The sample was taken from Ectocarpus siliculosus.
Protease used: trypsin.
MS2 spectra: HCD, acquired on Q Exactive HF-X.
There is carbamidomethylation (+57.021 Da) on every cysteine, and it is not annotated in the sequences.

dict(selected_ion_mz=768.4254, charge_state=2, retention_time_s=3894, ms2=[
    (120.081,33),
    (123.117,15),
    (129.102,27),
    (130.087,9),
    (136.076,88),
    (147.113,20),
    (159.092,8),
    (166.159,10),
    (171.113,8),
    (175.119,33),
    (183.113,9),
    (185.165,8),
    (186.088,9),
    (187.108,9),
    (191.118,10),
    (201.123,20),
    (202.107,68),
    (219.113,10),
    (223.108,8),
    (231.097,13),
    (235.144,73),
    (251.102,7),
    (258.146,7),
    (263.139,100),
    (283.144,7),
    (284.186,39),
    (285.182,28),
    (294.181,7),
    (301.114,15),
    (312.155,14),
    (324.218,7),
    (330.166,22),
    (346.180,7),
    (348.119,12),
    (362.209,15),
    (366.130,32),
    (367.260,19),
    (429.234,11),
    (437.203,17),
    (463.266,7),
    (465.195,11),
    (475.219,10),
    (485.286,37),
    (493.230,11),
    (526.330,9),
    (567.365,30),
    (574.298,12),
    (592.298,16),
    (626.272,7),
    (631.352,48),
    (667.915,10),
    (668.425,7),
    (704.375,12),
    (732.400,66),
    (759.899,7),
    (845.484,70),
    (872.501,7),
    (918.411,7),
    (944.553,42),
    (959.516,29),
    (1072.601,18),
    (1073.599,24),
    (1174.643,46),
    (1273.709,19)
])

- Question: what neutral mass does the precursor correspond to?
  Multiplying (m/z − 1.00728) by 2 gives a neutral mass of 1534.836 Da.

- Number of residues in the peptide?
  14 residues in total.

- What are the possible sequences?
  1. VYVTEVLTGSQAIR - confident, 99%

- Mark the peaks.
  y1 +R (175.12); y6 (631.35); y7 +T (732.40); y8 +L (845.48); y9 +V (944.55); y10 +E (1073.60); y11 +T (1174.64); y12 +V (1273.71); b2 +VY (263.14); b3 +V (362.21); b5 +TE (592.30); a2 (235.14); int. VT-H2O (183.11); int. VT (201.12); int. TE (231.10); int. VTE-H2O (312.16); int. VTE (330.17); int. VTEV (429.23); int. YVTE (493.23); immonium Y (136.08)

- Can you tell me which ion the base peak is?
  That's b2 at m/z 263.139, in other words the first 2 residues (VY), charge 1+.

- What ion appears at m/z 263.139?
  mz=263.139; ion=b2; description=the first 2 residues (VY), charge 1+

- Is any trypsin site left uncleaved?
  Count: 0.